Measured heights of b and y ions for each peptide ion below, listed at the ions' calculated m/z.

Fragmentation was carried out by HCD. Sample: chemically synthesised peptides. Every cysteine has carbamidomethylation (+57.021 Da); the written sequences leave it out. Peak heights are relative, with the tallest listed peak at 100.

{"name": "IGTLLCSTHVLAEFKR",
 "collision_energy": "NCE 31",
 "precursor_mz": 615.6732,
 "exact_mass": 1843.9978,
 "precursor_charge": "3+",
 "m_z": [171.11,175.12,272.16,303.21,385.24,450.28,492.25,500.29,541.79,550.81,579.32,594.33,650.36,674.35,730.89,763.45,787.43,837.95,846.44,862.51,866.46,999.57,1082.57,1100.62,1187.65,1347.68,1460.77],
 "i": [22,28,23,2,9,9,2,9,2,9,9,18,25,79,100,38,37,25,2,21,75,15,3,7,10,7,2],
 "annotation": ["b2","y1","b3","y2","b4","y3","b9^2","y8^2","b10^2","y9^2","y4","y10^2","y5","y11^2","y12^2","y6","y13^2","y14^2","b8","y7","y15^2","y8","b10","y9","y10","y11","y12"]}

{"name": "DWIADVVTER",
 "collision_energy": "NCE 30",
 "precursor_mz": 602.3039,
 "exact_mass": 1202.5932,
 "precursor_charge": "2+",
 "m_z": [175.12,302.11,304.16,405.21,415.20,486.23,504.28,601.26,603.35,700.33,718.37,789.41,902.49],
 "i": [7,100,2,8,14,3,14,1,21,1,34,92,52],
 "annotation": ["y1","b2","y2","y3","b3","b4","y4","b5","y5","b6","y6","y7","y8"]}

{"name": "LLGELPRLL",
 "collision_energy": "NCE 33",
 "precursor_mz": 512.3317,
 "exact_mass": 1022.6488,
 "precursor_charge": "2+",
 "m_z": [227.18,284.20,401.29,413.24,498.34,611.42,740.47,779.48,797.49,910.57],
 "i": [20,5,1,4,34,21,6,2,100,14],
 "annotation": ["b2","b3","y3","b4","y4","y5","y6","b7","y7","y8"]}

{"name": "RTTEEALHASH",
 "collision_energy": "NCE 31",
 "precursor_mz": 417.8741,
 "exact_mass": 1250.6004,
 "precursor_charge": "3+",
 "m_z": [156.08,226.11,243.11,282.65,309.15,314.15,318.17,344.67,359.20,451.20,469.74,488.25,505.26,548.77,564.29,617.29,635.33,688.33,801.41],
 "i": [56,89,44,23,6,66,17,7,18,69,14,91,9,15,21,91,9,100,55],
 "annotation": ["y1","y4^2","y2","y5^2","b5^2","y3","y6^2","b6^2","b3","y4","b8^2","b4","b9^2","b10^2","y5","b5","y6","b6","b7"]}

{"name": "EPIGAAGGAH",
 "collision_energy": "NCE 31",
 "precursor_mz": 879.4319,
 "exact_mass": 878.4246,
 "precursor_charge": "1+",
 "m_z": [156.08,227.11,284.14,341.16,397.21,412.19,468.25,483.23,539.28,540.25,596.30,653.34,724.36,750.39],
 "i": [75,26,38,100,6,76,15,20,12,86,7,43,40,38],
 "annotation": ["y1","y2","y3","y4","b4","y5","b5","y6","b6","y7","b7","y8","b9","y9"]}

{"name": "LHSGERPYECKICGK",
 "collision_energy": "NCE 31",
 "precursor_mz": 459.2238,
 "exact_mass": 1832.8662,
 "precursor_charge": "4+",
 "m_z": [147.11,204.13,239.13,251.15,303.18,338.18,340.68,364.16,383.19,385.52,437.55,447.71,453.22,470.74,477.25,499.57,524.25,528.58,529.24,535.26,563.26,574.27,577.77,605.34,615.27,655.82,679.32,720.34,748.85,765.37,792.37,894.42,1154.53],
 "i": [8,14,4,63,5,4,3,45,32,2,2,2,5,3,38,10,2,100,44,11,6,49,7,9,7,3,6,7,16,8,19,3,1],
 "annotation": ["y1","y2","y4^2","b2","y5^2","b3","b6^2","y3","y6^2","y9^3","y10^3","y7^2","b11^3","b8^2","y4","y12^3","b5","y13^3","y8^2","b9^2","b14^3","y14^3","y9^2","y5","b10^2","y10^2","b11^2","y11^2","y12^2","y6","y13^2","y7","y9"]}

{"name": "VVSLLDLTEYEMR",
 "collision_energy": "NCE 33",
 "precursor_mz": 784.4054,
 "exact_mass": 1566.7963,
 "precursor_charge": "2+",
 "m_z": [175.12,199.14,286.18,306.16,399.26,435.20,512.34,598.27,627.37,727.31,828.36,941.44,1056.47,1169.55,1282.63,1369.67,1468.74],
 "i": [13,51,39,21,9,7,3,21,4,21,54,49,100,63,16,67,3],
 "annotation": ["y1","b2","b3","y2","b4","y3","b5","y4","b6","y5","y6","y7","y8","y9","y10","y11","y12"]}

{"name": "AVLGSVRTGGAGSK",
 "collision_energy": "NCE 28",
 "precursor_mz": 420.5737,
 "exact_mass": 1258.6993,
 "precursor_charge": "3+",
 "m_z": [147.11,171.11,234.14,291.17,416.74,421.25,460.25,488.76,545.30,594.84],
 "i": [3,13,2,1,2,1,5,41,100,3],
 "annotation": ["y1","b2","y2","y3","y9^2","b9^2","y10^2","y11^2","y12^2","y13^2"]}

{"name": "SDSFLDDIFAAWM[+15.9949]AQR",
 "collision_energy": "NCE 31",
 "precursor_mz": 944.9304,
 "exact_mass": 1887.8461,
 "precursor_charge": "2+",
 "m_z": [175.12,203.07,290.10,374.21,437.17,550.25,707.33,778.37,780.30,849.40,996.47,1109.56,1339.61,1452.69],
 "i": [25,13,23,23,9,7,24,27,7,34,100,10,27,12],
 "annotation": ["y1","b2","b3","y3","b4","b5","y5","y6","b7","y7","y8","y9","y11","y12"]}